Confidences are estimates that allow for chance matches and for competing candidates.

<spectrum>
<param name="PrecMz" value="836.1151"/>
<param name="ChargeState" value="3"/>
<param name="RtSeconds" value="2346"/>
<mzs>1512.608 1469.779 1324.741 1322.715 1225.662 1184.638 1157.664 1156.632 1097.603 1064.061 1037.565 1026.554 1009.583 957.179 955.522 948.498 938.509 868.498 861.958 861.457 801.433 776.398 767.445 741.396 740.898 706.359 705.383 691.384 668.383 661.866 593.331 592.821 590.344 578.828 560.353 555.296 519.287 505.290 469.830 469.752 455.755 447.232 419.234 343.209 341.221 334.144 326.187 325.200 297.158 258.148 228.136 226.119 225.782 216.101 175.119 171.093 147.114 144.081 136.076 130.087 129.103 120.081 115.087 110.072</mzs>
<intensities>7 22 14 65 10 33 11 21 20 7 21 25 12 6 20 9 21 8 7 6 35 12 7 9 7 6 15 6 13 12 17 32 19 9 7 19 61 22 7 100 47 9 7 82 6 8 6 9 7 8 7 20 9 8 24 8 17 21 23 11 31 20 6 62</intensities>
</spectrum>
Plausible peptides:
* RPAPPAPGGHVFPQAASTVLPDPAR (99%)
Modifications: none
Formula: C113H176N34O31
Monoisotopic mass: 2505.3241 Da
Intensity explained: 67%
Cleavages seen: 16 of 24
Neutral mass: 2505.323 Da
Interpreted peaks: {"b10++": 469.752, "y3": 343.209, "y13": 1322.715, "Imm-H": 110.072, "b11++": 519.287, "b9": 801.433, "b12": 1184.638, "b12++": 592.821, "y10": 1026.554, "y1": 175.119, "y14": 1469.779, "b10": 938.509, "b11": 1037.565, "y11": 1097.603, "y9": 955.522, "Imm-F": 120.081, "internal PQ": 226.119, "b6": 590.344, "y5": 555.296, "b14++": 705.383, "y6": 668.383, "y13++": 661.866, "y12": 1225.662, "b15++ iso1": 741.396, "b3": 325.200, "y8": 868.498, "y7": 767.445, "b18-H2O++ iso1": 861.958, "b15++": 740.898, "internal PQA": 297.158, "b18-H2O++": 861.457, "y3-NH3": 326.187}

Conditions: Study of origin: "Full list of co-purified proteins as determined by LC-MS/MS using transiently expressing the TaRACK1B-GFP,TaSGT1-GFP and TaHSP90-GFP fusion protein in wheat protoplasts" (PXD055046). Origin (species): Triticum aestivum. The sample: material: protoplasts; genotype: transient expression of TaSGT1-GFP; treatment: bait TaSGT1-GFP; time: 16 h after transfection; extract: immunoprecipitation eluate. Proteins were proteolysed with trypsin. Fragmentation: HCD.